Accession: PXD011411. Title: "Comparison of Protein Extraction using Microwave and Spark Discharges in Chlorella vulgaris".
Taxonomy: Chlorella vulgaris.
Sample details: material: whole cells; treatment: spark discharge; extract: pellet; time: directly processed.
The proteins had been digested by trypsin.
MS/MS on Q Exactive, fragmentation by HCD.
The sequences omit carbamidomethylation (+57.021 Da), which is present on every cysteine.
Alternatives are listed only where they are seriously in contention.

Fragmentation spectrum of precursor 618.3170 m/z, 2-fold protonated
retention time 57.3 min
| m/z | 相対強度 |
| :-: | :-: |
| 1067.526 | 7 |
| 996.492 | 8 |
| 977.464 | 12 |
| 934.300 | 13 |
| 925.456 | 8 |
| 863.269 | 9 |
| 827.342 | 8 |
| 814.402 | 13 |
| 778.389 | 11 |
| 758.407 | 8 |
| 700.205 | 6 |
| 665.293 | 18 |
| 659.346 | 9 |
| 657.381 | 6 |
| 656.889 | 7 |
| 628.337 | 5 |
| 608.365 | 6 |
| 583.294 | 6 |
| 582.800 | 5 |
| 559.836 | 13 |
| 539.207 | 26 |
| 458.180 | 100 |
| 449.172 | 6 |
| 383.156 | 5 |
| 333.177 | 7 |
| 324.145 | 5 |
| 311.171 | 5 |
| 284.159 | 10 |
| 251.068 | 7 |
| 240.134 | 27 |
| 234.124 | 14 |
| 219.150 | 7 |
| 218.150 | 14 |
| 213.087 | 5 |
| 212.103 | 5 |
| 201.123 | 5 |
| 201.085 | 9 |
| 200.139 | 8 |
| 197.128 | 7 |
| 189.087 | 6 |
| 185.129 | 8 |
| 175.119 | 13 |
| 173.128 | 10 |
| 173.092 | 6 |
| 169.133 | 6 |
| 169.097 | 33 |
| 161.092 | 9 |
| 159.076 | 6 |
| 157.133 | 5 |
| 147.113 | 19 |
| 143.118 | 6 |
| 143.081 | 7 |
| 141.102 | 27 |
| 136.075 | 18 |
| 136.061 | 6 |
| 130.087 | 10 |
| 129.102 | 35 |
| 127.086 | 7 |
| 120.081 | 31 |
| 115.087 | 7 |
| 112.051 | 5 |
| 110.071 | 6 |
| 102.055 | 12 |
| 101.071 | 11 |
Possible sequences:
1. APAAFSSLGTN(deam)AK - confident, 99%
Error: +0.1 ppm; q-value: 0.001; Protein: Uncharacterized protein (D9Q98_002867, A0A9D4TUC4); Position in protein: 2-14; Order not shown by the fragments: S6-T10
Interpreted peaks:
mz,ion
147.113,y1
218.150,y2
333.177,y3
778.389,y8
925.456,y9
996.492,y10
1067.526,y11
582.800,y12 2+
169.097,b2
240.134,b3
311.171,b4
129.102,y1-H2O
130.087,y1-NH3
200.139,y2-H2O
201.123,y2-NH3
141.102,a2
120.081,imm(F)